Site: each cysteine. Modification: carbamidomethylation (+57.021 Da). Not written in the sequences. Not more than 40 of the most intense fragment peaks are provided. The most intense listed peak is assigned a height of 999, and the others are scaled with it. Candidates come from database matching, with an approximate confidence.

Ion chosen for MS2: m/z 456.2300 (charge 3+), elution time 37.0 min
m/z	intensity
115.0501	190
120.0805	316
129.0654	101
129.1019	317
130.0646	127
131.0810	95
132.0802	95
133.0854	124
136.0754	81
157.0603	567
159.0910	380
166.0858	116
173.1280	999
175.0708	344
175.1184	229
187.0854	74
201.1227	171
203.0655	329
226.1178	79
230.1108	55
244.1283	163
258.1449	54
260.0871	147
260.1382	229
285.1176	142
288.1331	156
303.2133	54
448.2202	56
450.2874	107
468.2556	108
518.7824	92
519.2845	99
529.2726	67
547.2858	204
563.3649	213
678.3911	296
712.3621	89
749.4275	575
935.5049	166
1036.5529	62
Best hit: SDGATWADIFKR 0.99
Modified residues: none
Calculated mass: 1365.6677 Da
Matched intensity: 50%
Bond coverage: 9 of 11
Source protein: Putative phospholipase B-like 2 (PLBD2, Q8NHP8)
Residues: 357-368
Protein's organism: Homo sapiens
Residues the ladder does not order: S1-D2, I9-F10
Fragment matches: 120.0805 -> Imm-F, 129.0654 -> internal GA, 159.0910 -> Imm-W, 175.0708 -> a2, 175.1184 -> y1, 203.0655 -> b2, 230.1108 -> internal GAT, 260.0871 -> b3, 260.1382 -> internal TW-CO, 288.1331 -> internal TW, 303.2133 -> y2, 468.2556 -> y7^2, 518.7824 -> y8^2, 519.2845 -> y8^2 13C, 563.3649 -> y4, 678.3911 -> y5, 749.4275 -> y6, 935.5049 -> y7, 1036.5529 -> y8

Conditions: The sample was sourced from Homo sapiens. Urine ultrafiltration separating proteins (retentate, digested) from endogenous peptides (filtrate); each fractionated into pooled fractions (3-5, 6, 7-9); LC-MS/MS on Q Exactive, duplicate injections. Sample conditions: material: urine; clinical group: healthy; extract: protein fraction (ultrafiltration retentate, digested); fraction: fraction 6; method: LC-MS/MS, Q Exactive. Fragmentation | HCD.